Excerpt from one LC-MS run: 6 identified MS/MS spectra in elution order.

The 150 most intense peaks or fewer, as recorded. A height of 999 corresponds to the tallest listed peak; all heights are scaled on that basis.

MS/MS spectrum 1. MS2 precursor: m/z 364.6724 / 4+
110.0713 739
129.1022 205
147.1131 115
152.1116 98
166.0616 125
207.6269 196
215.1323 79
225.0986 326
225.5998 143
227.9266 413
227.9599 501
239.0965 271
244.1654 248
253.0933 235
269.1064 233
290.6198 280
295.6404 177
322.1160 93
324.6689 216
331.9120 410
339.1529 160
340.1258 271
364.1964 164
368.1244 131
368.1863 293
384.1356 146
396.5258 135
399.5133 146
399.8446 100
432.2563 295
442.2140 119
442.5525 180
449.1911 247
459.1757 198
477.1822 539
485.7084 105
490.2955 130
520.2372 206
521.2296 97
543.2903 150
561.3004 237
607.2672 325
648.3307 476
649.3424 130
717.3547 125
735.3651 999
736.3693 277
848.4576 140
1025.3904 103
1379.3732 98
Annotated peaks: y1 +K (147.1131), y2(2+) +R (152.1116), y3 +E (432.2563), y4 +E (561.3004), y5 +S (648.3307), y5(2+) (324.6689), y6 +S (735.3651), y6(2+) (368.1863), y7 +L (848.4576), y10(3+) +DSH (396.5258), y11(3+) +H (442.2140), y11(4+) (331.9120), b2 +MH (269.1064), b3 +D (384.1356), y1-18 (129.1022), y3-18(2+) (207.6269), y4-18 (543.2903), y6-18 (717.3547), int SH (225.0986), int HD (253.0933), int HDS-18 (322.1160), int HDS (340.1258), int HDSH (477.1822), H immonium (110.0713), y11(3+)+i (442.5525), y6+i (736.3693)
Candidates, best first:
  MHDSHLSSEERK (99%)
Theoretical neutral mass: 1454.6572 Da
Residues whose order the peaks leave open: S4-H5

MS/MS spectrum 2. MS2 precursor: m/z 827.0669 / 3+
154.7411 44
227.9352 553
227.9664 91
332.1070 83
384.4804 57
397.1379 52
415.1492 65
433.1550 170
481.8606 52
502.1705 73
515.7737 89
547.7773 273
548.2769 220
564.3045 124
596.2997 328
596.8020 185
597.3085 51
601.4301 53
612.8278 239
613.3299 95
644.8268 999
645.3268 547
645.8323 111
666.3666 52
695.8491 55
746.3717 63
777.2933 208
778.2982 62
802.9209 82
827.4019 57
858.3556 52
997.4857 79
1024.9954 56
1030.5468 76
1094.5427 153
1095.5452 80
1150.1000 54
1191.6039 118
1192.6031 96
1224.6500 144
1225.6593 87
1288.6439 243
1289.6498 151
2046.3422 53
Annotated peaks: y5 (666.3666), y8 +PSM(+15.99) (997.4857), y9 +P (1094.5427), y9(2+) (547.7773), y10 +P (1191.6039), y10(2+) (596.2997), y11 +P (1288.6439), y11(2+) (644.8268), b3 +(+42.01)-SSD (332.1070), b4 +T (433.1550), b7 +SQE (777.2933), y9-64 (1030.5468), y9-64(2+) (515.7737), y10-64(2+) (564.3045), y11-64 (1224.6500), y11-64(2+) (612.8278), b4-18 (415.1492), b5-18 (502.1705), b8-18 (858.3556), y9(2+)+i (548.2769), y10(2+)+i (596.8020), y10(2+)+2i (597.3085), y11-64(2+)+i (613.3299), y11(2+)+i (645.3268), y11(2+)+2i (645.8323), b7+i (778.2982), y9+i (1095.5452), y10+i (1192.6031), y11-64+i (1225.6593), y11+i (1289.6498)
Candidates, best first:
  (+42.01)-SSDTSQEVITTPPPPSM(+15.99)PHKER (90%)
Theoretical neutral mass: 2478.1697 Da
Residues whose order the peaks leave open: S1-D3, S5-E7, V8-T11, P15-M17, P18-R22

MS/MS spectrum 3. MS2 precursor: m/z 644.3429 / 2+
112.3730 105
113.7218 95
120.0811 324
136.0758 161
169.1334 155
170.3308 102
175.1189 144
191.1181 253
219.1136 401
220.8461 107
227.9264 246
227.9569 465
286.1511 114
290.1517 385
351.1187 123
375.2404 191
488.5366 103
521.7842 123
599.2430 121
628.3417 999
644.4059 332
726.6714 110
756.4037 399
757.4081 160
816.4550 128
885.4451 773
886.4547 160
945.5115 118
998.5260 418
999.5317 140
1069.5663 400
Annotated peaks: y1 +R (175.1189), y5 (628.3417), y6 +Q (756.4037), y7 +E (885.4451), y8 +L (998.5260), y9 +A (1069.5663), b2 +FA (219.1136), b3 +A (290.1517), y2-17 (286.1511), a2 (191.1181), F immonium (120.0811), y6+i (757.4081), y7+i (886.4547), y8+i (999.5317)
Candidates, best first:
  FAALEQPEVQR (99%)
Theoretical neutral mass: 1286.6619 Da
Residues whose order the peaks leave open: F1-A2, P7-Q10

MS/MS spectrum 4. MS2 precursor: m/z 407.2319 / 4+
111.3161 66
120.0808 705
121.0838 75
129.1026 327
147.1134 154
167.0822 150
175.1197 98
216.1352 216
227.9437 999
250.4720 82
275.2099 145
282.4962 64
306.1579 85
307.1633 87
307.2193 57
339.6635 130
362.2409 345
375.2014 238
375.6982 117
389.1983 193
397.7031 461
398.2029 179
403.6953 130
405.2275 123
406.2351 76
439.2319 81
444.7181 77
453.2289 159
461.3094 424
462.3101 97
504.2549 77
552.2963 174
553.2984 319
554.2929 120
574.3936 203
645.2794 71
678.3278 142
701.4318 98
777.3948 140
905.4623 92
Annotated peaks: y1 +K (147.1134), y2 +K (275.2099), y3 +S (362.2409), y4 +V (461.3094), y5 +L (574.3936), b6 (678.3278), b6(2+) (339.6635), b7 +V (777.3948), b7(2+) (389.1983), b8 +Q (905.4623), b8(2+) (453.2289), y1-18 (129.1026), b8-17(2+) (444.7181), int SK (216.1352), int VQF (375.2014), F immonium (120.0808), F immonium+i (121.0838), y4+i (462.3101)
Candidates, best first:
  HKPEDAVQFLVSKK (99%)
Theoretical neutral mass: 1624.8937 Da
Source protein: HCLS1-binding protein 3 (Hs1bp3, A0AAX6NXK1)
Residues whose order the peaks leave open: H1-A6

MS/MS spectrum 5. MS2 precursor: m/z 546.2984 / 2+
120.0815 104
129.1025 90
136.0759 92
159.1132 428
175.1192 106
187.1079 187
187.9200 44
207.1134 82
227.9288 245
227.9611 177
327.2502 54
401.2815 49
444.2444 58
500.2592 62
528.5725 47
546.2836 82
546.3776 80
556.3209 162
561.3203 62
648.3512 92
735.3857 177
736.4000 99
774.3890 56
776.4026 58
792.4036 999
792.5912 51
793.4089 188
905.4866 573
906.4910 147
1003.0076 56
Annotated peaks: y1 +R (175.1192), y4 +C(+57.02)LI (561.3203), y5 +S (648.3512), y6 +S (735.3857), y7 +G (792.4036), y8 +I (905.4866), b2 +SV (187.1079), b5 +IGS (444.2444), y7-18 (774.3890), a2 (159.1132), y7+i (793.4089), y8+i (906.4910)
Candidates, best first:
  SVIGSSC(+57.02)LIR (99%)
Theoretical neutral mass: 1090.5805 Da
Residues whose order the peaks leave open: S1-V2, C7-I9

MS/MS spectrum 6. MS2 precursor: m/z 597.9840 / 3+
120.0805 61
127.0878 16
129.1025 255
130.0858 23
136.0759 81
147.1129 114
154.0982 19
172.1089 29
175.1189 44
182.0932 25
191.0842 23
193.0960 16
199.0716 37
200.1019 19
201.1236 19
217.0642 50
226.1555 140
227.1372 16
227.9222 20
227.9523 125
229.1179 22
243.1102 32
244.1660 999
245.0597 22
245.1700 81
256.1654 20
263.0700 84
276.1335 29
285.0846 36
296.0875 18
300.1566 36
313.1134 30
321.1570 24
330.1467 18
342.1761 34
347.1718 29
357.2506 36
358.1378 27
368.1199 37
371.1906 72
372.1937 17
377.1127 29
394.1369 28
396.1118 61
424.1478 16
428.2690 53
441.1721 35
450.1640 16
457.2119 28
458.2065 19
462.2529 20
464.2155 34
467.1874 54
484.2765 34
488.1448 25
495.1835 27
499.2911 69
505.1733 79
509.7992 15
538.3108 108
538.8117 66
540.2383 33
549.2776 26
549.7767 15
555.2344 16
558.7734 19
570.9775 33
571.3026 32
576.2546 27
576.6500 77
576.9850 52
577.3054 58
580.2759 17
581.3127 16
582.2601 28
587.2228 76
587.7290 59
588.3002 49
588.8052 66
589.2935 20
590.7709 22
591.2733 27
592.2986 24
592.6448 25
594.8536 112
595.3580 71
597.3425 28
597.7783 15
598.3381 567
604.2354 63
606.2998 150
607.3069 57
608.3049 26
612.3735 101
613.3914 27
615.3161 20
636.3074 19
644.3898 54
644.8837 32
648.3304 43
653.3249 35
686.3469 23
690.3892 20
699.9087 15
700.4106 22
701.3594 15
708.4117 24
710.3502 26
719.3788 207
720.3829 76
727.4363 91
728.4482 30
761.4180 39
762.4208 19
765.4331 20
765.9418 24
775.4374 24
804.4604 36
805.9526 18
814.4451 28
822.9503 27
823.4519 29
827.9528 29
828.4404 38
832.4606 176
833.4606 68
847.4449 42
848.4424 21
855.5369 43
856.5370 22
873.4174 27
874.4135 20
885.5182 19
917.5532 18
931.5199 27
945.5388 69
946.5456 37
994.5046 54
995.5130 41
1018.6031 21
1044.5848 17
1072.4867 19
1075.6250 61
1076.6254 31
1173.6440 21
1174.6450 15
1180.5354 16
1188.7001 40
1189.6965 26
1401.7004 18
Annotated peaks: y1 +K (147.1129), y2 +P (244.1660), y3 +I (357.2506), y7 (727.4363), y8 +K (855.5369), y8(2+) (428.2690), y9 +Y (1018.6031), y9(2+) (509.7992), y10 +G (1075.6250), y10(2+) (538.3108), y11 +L (1188.7001), y11(2+) (594.8536), y12(2+) +V (644.3898), y13(2+) +Q (708.4117), y14(2+) +N (765.4331), y15(2+) +D (822.9503), b2 +M(+15.99)D (263.0700), b3 +N (377.1127), b4 +Q (505.1733), b5 +V (604.2354), b10 (1180.5354), b10(2+) (590.7709), y1-18 (129.1025), y1-17 (130.0858), y2-18 (226.1555), y2-17 (227.1372), y13-17(2+) (699.9087), y15-17(2+) (814.4451), b2-64 (199.0716), b2-18 (245.0597), b3-64 (313.1134), b4-64 (441.1721), b4-17 (488.1448), b5-64 (540.2383), b6-64 (653.3249), b7-64 (710.3502), b8-64 (873.4174), b10-17(2+) (582.2601), precursor-64(3+) (576.6500), int DL-28 (201.1236), int DL (229.1179), int NQ (243.1102), int LAA (256.1654), int DLA (300.1566), int NQV (342.1761), int DNQ (358.1378), int DLAA (371.1906), int GYKD (464.2155), Y immonium (136.0759), y2+i (245.1700), int DLAA+i (372.1937), y10(2+)+i (538.8117), precursor-64(3+)+i (576.9850), b10(2+)+i (591.2733), y11(2+)+i (595.3580), y13-17(2+)+i (700.4106), y14(2+)+i (765.9418), y15(2+)+i (823.4519), y8+i (856.5370), b8-64+i (874.4135), y10+i (1076.6254), y11+i (1189.6965)
Candidates, best first:
  M(+15.99)DNQVLGYKDLAAIPK (99%)
Theoretical neutral mass: 1790.9237 Da
Residues whose order the peaks leave open: L11-A13

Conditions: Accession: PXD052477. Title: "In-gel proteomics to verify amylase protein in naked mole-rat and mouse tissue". Species listed for the study: Mus musculus and Heterocephalus glaber. The study asks how naked mole-rat hearts handle glycogen under anoxia and whether amylase protein is present in naked mole-rat and mouse organs. Heart, liver and brain homogenates from both species were separated by SDS-PAGE, and bands in the expected amylase size ranges were excised and analysed by proteomics to verify amylase. Digestion protease: trypsin. The instrument in this experiment was Orbitrap Exploris 480; ions were fragmented by HCD.